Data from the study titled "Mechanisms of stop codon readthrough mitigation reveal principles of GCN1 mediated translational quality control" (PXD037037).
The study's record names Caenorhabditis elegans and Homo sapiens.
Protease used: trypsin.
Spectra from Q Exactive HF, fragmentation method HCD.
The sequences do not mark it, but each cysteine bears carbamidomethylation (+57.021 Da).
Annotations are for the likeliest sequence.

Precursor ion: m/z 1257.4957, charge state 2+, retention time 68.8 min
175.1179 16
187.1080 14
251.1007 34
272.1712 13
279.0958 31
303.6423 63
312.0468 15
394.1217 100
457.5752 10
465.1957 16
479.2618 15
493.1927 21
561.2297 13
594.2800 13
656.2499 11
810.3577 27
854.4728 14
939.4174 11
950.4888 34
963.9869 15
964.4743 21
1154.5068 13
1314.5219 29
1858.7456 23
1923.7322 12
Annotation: y4 = 479.2618, y5 +D = 594.2800, y7 +SE = 810.3577, y8 +E = 939.4174, y10 +SQ = 1154.5068, y11 +C = 1314.5219, y16 = 1858.7456, b2 +DY = 279.0958, b3 +D = 394.1217, b4 +V = 493.1927, b5 +Y = 656.2499, a2 = 251.1007, a4 = 465.1957
Candidate sequences:
#1 DYDVYSDNDICSQESEDNFAK (firm, 99%)
Formula: C104H148N26O45S
Calculated mass: 2512.9813 Da
Mass error: -1.8 ppm
Bond coverage: 10 of 20
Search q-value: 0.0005
Protein's organism: Homo sapiens
Neutral mass: 2512.977 Da
Stretches of unproven order: D1-Y2, S6-I10, S12-Q13, S15-E16, N18-K21